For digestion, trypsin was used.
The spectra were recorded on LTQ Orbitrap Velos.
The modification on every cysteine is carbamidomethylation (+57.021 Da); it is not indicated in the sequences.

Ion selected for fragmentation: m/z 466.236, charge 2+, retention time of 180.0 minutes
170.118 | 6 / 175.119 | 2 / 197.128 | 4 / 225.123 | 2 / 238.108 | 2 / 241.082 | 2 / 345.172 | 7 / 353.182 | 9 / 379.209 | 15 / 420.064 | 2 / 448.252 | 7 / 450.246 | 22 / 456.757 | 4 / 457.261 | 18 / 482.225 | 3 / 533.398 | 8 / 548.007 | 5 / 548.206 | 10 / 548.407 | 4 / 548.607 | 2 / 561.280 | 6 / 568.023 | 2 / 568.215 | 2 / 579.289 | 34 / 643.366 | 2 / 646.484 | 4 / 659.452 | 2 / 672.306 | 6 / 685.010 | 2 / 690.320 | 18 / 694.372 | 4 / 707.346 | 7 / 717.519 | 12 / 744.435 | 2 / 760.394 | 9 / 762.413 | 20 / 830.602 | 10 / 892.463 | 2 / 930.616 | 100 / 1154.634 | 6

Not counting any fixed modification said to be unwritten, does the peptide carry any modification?
Yes, modified as follows: cyclisation to pyroglutamate on the N-terminus.

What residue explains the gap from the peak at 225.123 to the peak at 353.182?
Spacing 128.059 -> glutamine (Q), residue mass 128.059.

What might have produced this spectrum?
[Gln->pyro-Glu]-QLQEAGFR, firm

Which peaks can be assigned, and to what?
175.119 (y(1)), 197.128 (a(2)), 225.123 (b(2)), 345.172 (y(6)-H2O 2+), 353.182 (b(3)), 379.209 (y(3)), 450.246 (y(4)), 482.225 (b(4)), 561.280 (y(5)-H2O), 579.289 (y(5)), 690.320 (y(6)-NH3), 707.346 (y(6))

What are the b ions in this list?
b2, b3 and b4.

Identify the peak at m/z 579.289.
The peak at m/z 579.289 belongs to y(5), i.e. the last 5 residues (EAGFR), charge 1+.

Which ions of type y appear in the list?
y1, y3, y4, y5 and y6.

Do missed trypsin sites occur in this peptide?
No missed cleavages.